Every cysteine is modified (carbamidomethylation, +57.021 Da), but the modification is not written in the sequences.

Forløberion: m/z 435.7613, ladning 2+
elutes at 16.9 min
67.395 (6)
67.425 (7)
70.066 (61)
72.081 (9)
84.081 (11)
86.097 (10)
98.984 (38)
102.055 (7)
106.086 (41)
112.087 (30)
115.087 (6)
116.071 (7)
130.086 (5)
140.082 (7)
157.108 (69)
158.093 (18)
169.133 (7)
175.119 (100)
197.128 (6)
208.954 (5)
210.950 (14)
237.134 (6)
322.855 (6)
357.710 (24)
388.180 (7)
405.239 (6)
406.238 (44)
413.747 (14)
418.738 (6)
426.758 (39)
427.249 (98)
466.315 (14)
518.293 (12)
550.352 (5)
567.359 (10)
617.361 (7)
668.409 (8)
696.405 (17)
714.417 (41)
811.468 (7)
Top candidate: RPVITER (0.99)
Modifications: none
Formula: C37H67N13O11
Theoretical neutral mass: 869.5083 Da
Mass error: -0.3 ppm
Explained intensity: 72%
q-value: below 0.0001
Protein match: Large ribosomal subunit protein uL23 (rplW, A0ABM5M3R8)
Residues: 10-16
Precursor neutral mass: 869.508 Da
Order taken from the database: none
Peaks accounted for:
- 175.119: y1
- 518.293: y4
- 617.361: y5
- 714.417: y6
- 357.710: y6 2+
- 466.315: b4
- 567.359: b5
- 696.405: b6
- 157.108: y1-H2O
- 158.093: y1-NH3
- 388.180: y3-NH3
- 237.134: b2-NH3
- 668.409: a6
- 426.758: precursor-H2O 2+
- 427.249: precursor-NH3 2+
- 169.133: PV-CO internal
- 197.128: PV internal
- 70.066: Imm-P
- 72.081: Imm-V
- 86.097: Imm-L/I
- 102.055: Imm-E
- 112.087: Imm-R-NH3

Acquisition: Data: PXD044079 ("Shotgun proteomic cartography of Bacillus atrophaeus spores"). Source species: Bacillus atrophaeus ATCC 9372. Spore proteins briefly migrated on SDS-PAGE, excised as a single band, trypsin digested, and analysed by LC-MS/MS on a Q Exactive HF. Proteins were proteolysed with trypsin. These spectra were measured on Q Exactive HF.